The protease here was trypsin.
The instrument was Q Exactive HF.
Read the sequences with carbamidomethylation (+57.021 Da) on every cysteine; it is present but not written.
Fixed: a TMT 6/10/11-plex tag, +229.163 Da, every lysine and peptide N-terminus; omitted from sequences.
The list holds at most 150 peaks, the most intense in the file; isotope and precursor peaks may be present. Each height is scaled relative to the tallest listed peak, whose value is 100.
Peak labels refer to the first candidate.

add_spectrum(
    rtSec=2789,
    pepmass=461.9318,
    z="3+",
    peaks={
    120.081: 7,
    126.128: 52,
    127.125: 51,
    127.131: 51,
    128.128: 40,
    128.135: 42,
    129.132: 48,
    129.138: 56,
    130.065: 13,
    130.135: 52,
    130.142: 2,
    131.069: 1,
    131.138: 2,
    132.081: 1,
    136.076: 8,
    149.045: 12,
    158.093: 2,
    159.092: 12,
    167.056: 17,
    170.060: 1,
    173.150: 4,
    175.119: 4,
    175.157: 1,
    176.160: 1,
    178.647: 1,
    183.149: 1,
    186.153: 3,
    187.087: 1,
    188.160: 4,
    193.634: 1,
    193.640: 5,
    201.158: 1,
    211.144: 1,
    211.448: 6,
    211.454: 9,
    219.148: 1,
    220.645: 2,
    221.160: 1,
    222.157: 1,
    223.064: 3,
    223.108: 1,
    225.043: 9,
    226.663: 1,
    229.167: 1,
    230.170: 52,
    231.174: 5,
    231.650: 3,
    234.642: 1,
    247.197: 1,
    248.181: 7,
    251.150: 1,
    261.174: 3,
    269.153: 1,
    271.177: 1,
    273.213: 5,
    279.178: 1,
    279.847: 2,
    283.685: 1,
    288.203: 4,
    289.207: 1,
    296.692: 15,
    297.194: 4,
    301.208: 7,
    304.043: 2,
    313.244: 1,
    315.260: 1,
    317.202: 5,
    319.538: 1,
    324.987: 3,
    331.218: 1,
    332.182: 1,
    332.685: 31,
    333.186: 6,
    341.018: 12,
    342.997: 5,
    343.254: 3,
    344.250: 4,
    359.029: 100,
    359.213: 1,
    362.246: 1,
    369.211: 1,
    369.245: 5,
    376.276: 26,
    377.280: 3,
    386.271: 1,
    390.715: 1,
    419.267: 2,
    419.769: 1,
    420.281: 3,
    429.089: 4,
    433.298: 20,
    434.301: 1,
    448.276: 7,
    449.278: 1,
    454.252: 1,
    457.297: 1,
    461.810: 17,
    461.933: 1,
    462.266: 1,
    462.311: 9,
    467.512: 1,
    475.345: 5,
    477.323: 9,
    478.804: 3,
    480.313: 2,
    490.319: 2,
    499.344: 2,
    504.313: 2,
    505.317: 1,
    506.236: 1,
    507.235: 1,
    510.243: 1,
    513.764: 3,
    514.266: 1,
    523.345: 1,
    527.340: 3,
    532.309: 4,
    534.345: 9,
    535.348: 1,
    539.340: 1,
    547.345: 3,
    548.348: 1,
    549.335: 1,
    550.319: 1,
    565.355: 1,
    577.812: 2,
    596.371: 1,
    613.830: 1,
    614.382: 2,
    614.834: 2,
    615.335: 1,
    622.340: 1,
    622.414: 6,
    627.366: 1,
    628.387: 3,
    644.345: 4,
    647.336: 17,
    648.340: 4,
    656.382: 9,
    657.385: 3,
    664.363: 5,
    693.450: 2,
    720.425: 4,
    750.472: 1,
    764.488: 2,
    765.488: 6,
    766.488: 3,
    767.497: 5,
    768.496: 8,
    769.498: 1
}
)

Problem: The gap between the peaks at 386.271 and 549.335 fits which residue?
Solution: The match is tyrosine (Y): gap 163.064, residue mass 163.063.

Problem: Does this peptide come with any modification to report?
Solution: No, there is none to report.

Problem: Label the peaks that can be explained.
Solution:
376.28  y1 +K
433.30  y2 +G
534.35  y3 +T
720.43  y4 +W
386.27  b1 +R
193.64  b1²⁺
549.34  b2 +Y
664.36  b3 +D
332.69  b3²⁺
532.31  b2-NH3
647.34  b3-NH3
461.93  precursor³⁺
136.08  imm Y
159.09  imm W
230.17  cleaved tag
126.13  reporter
127.13  reporter
127.13  reporter
128.13  reporter
128.14  reporter
129.13  reporter
129.14  reporter
130.14  reporter
130.14  reporter
131.14  reporter
231.17  cleaved tag 13C
333.19  b3²⁺ 13C
377.28  y1 13C
434.30  y2 13C
462.27  precursor³⁺ 13C
535.35  y3 13C
648.34  b3-NH3 13C

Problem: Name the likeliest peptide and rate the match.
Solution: RYDWTGK [95%]

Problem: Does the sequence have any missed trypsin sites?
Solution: Missed sites: 1, after R1.